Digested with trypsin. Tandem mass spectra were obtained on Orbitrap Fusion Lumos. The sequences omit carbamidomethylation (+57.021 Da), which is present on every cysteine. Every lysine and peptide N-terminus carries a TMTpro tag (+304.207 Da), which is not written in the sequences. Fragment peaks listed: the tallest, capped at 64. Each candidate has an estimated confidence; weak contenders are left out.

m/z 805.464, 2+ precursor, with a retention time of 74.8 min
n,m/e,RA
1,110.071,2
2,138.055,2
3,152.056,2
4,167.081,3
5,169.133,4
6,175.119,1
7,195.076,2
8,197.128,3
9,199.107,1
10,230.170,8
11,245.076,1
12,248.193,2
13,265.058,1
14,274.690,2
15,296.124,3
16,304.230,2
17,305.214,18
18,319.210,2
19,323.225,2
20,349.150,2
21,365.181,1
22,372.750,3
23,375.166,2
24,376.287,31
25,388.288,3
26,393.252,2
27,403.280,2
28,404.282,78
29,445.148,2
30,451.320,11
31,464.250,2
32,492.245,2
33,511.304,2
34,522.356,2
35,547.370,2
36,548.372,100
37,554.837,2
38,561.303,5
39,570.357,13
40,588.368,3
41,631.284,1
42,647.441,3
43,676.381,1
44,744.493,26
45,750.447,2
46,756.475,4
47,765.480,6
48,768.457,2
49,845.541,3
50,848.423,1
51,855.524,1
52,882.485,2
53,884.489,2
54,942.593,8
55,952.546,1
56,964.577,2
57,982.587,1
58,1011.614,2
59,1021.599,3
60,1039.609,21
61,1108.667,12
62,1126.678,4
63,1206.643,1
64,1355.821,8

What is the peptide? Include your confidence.
1. VPS[+79.9663]PTPVPK	high, 99%

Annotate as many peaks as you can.
451.320 (y1); 548.372 (y2); 647.441 (y3); 744.493 (y4); 372.750 (y4²⁺); 845.541 (y5); 942.593 (y6); 1206.643 (y8); 404.282 (b1); 1011.614 (y7-H3PO4); 1108.667 (y8-H3PO4); 554.837 (y8-H3PO4²⁺); 570.357 (b3-H3PO4); 768.457 (b5-H3PO4); 848.423 (b5-H2O); 964.577 (b7-H3PO4); 376.287 (a1); 756.475 (parent-H3PO4²⁺); 169.133 (int. PV-CO); 197.128 (int. PV); 199.107 (int. PT); 265.058 (int. PS[+79.9663]); 305.214 (cleaved tag)

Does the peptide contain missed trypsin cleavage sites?
No site was missed.

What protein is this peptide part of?
Serine/arginine repetitive matrix protein 2 (Srrm2, Q8BTI8), residues 2533 to 2541.

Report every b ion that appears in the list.
b1.